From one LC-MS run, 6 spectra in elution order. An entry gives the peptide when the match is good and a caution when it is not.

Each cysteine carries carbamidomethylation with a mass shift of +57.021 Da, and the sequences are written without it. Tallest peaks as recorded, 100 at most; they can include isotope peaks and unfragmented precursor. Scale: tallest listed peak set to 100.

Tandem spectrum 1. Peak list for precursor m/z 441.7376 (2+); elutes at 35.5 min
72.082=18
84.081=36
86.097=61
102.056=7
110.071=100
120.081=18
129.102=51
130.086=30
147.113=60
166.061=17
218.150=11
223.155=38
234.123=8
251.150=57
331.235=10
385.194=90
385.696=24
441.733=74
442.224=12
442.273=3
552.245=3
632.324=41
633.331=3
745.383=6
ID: LHEGDLAK
Conf.: confident, 99%
Lower-ranked matches: -
Matched intensity: 80% | Stretches of unproven order: E3-D5
What each peak is:
84.081,imm K-17
86.097,imm L/I
102.056,imm E
110.071,imm H
129.102,y1-18
130.086,y1-17
147.113,y1
218.150,y2
223.155,a2
251.150,b2
331.235,y3
385.194,y7^2
385.696,y7^2+i
552.245,b5
632.324,y6
633.331,y6+i

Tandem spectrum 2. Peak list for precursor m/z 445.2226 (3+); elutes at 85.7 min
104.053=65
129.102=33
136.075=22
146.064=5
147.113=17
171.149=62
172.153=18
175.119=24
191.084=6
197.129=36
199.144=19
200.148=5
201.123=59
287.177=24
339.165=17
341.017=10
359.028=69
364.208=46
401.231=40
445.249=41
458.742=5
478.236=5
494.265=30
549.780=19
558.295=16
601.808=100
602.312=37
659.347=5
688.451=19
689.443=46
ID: MSQADIDELRR
Conf.: confident, 99%
Lower-ranked matches: -
Matched intensity: 41% | Stretches of unproven order: I6-D7, E8-R10
What each peak is:
104.053,imm M
175.119,y1
191.084,a2
287.177,y4^2
401.231,y6^2
458.742,y7^2
494.265,y8^2
549.780,y9-17^2
558.295,y9^2
601.808,y10^2
602.312,y10^2+i

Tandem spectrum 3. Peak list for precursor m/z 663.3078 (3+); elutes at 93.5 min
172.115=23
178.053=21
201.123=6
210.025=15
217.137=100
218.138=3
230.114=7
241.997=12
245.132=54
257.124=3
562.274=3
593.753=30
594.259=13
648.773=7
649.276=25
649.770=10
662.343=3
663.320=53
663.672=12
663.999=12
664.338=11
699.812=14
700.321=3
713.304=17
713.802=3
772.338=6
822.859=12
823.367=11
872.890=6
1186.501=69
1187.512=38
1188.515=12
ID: MLVTTQQPTCEHNWSR
Conf.: probable, 90%
Lower-ranked matches: -
Matched intensity: 68% | Stretches of unproven order: M1-L2, T5-Q7, P8-H12, N13-R16
What each peak is:
201.123,internal-VT
217.137,a2
218.138,a2+i
230.114,internal-TQ
245.132,b2
257.124,internal-QQ
562.274,y4
593.753,y9^2
594.259,y9^2+i
648.773,y10-18^2
649.276,y10-17^2
713.304,y11-17^2
713.802,y11-17^2+i
772.338,y12^2
822.859,y13^2
823.367,y13^2+i
1186.501,y9
1187.512,y9+i
1188.515,y9+2i

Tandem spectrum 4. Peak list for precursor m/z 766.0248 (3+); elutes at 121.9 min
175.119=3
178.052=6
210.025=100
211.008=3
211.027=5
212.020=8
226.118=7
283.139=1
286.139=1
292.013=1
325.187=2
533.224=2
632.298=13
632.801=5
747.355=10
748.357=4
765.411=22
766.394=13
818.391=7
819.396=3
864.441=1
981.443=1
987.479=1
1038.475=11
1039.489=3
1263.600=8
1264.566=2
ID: ICQMLAQTSPQGYAGNCAAVR
Conf.: likely, 65%
Lower-ranked matches: LCQMLAQTSPQGYAGNCAAVR (unlikely, 25%)
Mass alone cannot separate the I and L versions.
What each peak is for the leading candidate:
175.119,y1
283.139,internal-PQG
286.139,internal-TSP
533.224,b4
632.298,y12^2
632.801,y12^2+i
747.355,y7
748.357,y7+i
818.391,y8
819.396,y8+i
981.443,y9
1038.475,y10
1263.600,y12

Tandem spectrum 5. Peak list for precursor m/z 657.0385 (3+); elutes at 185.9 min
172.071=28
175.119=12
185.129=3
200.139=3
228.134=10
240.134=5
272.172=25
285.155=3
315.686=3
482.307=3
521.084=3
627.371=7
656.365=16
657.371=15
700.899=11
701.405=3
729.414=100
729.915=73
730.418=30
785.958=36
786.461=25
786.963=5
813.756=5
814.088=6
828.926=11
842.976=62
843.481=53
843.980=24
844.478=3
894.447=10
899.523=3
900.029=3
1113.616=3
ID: GNINLGFIRPVENIGSLR
Conf.: probable, 90%
Lower-ranked matches: -
Matched intensity: 82% | Stretches of unproven order: G1-N2, I8-L17
What each peak is:
172.071,b2
175.119,y1
200.139,internal-NI-28
228.134,internal-NI
285.155,b3
627.371,y11^2
700.899,y12^2
701.405,y12^2+i
729.414,y13^2
729.915,y13^2+i
730.418,y13^2+2i
785.958,y14^2
786.461,y14^2+i
786.963,y14^2+2i
842.976,y15^2
843.481,y15^2+i
843.980,y15^2+2i
844.478,y15^2+3i
899.523,y16^2
900.029,y16^2+i

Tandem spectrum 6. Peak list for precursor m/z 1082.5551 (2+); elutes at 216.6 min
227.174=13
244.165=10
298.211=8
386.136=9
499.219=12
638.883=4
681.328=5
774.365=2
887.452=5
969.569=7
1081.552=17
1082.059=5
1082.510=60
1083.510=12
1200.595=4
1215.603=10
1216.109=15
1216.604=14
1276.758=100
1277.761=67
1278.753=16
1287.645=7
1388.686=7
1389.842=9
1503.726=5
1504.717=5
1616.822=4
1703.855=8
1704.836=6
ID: LLAYSLDTSGDEIYTLYVK
Conf.: probable, 90%
Lower-ranked matches: -
Matched intensity: 14% | Stretches of unproven order: G10-K19
What each peak is:
227.174,b2
298.211,b3
1200.595,y10
1287.645,y11
1388.686,y12
1503.726,y13
1504.717,y13+i
1616.822,y14
1703.855,y15

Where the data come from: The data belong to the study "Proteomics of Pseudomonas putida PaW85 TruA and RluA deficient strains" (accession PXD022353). The sample derives from Pseudomonas putida KT2440. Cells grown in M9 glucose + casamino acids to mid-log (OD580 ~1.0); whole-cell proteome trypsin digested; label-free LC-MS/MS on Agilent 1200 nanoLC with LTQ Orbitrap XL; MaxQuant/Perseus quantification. The sample: strain: PaW85 (KT2440 isogenic); material: whole cells; genotype: truA deletion; medium: M9 glucose + casamino acids; time: mid-log phase. The peptides come from proteins digested with trypsin. Recorded on LTQ Orbitrap XL.